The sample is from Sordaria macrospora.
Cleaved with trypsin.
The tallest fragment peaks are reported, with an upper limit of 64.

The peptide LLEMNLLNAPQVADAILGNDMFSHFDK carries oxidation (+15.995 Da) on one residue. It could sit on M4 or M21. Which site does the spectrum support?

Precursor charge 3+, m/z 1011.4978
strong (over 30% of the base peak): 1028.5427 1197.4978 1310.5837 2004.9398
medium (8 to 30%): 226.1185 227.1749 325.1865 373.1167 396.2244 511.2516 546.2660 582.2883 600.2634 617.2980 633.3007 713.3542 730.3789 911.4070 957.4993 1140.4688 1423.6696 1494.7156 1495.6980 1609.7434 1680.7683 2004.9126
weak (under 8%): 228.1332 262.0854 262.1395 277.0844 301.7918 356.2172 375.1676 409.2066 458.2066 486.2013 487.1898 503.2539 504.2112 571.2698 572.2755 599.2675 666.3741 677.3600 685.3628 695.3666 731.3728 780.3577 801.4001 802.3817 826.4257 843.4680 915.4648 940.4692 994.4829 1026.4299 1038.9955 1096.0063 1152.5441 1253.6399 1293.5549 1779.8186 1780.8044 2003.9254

The ions y(10) at 1197.4978, y(11) at 1310.5837 and y(18) at 2004.9398 fit M4 and not M21. The peptide is LLEM[Oxidation]NLLNAPQVADAILGNDMFSHFDK, with the modification on M4.

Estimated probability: 0.99
Marked peaks: y(10) = 1197.4978; y(11) = 1310.5837; y(18) = 2004.9398; b(9) = 1028.5427; int PQ = 226.1185; int PQVAD = 511.2516; y(12) = 1423.6696; y(15) = 1680.7683; y(7) = 911.4070; y(14) = 1609.7434; b(6) = 730.3789; int PQV = 325.1865; int PQVADA = 582.2883; y(13) = 1494.7156; y(5) = 633.3007; y(4) = 546.2660; b(5)-NH3 = 600.2634; b(6)-NH3 = 713.3542; b(8) = 957.4993; b(5) = 617.2980; int LNAP = 396.2244; y(9) = 1140.4688; b(2) = 227.1749; y(3) = 409.2066; b(11) = 1253.6399; y(8) = 1026.4299; y(6) = 780.3577; b(7) = 843.4680; int M[Oxidation]NL = 375.1676; int LEM[Oxidation]N = 504.2112; b(3) = 356.2172; int M[Oxidation]N = 262.0854; int EM[Oxidation] = 277.0844; b(7)-NH3 = 826.4257; y(11)-NH3 = 1293.5549; int NL = 228.1332; int SHFD = 487.1898; y(16) = 1779.8186; y(2) = 262.1395; b(4) = 503.2539; b(8)-NH3 = 940.4692